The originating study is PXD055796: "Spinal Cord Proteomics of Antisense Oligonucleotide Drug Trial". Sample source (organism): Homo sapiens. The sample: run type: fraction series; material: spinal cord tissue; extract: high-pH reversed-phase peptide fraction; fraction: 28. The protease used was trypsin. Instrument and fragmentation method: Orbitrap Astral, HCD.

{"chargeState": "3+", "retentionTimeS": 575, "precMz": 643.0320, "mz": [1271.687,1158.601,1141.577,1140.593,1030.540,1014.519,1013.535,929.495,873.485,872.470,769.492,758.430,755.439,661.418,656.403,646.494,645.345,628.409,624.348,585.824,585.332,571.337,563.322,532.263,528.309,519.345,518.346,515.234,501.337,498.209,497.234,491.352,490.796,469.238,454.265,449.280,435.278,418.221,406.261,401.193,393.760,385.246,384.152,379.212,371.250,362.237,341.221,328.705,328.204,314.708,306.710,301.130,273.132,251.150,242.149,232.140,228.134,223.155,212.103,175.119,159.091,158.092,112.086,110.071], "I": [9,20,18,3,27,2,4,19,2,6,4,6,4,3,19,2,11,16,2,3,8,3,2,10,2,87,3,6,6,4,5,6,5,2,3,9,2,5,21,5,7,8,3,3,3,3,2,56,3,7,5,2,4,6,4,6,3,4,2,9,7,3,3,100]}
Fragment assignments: 110.07 [imm(H)], 112.09 [imm(R-NH3)], 158.09 [y1-NH3], 159.09 [imm(W)], 175.12 [y1], 223.16 [int LH-CO], 228.13 [int NL], 232.14 [y2], 242.15 [int LQ], 251.15 [int LH], 273.13 [int NW-CO], 301.13 [int NW], 328.71 [b3^2], 341.22 [int NLL], 385.25 [b4^2], 401.19 [y3-NH3], 406.26 [b1], 418.22 [y3], 449.28 [b5^2], 490.80 [b6-H2O^2], 491.35 [a2], 501.34 [b2-H2O], 515.23 [y4-NH3], 519.35 [b2], 528.31 [b7^2], 532.26 [y4], 585.33 [b8^2], 628.41 [a3], 645.35 [y5], 656.40 [b3], 755.44 [b11^2], 758.43 [y6], 769.49 [b4], 872.47 [y7], 929.50 [y8], 1030.54 [y9], 1140.59 [y10-H2O], 1141.58 [y10-NH3], 1158.60 [y10], 1271.69 [y11]
Rank 1: [TMTpro]-TLHLQTGNLLNWGR
Assignment confidence: 99%
PTMs: a TMTpro tag on the N-terminus
Mass error: -1.0 ppm
Backbone bonds with an ion: 13 of 13
Source protein: Glutamate--cysteine ligase regulatory subunit (GCLM, P48507)
Protein's organism: Homo sapiens
Neutral mass: 1926.074 Da
Stretches of unproven order: none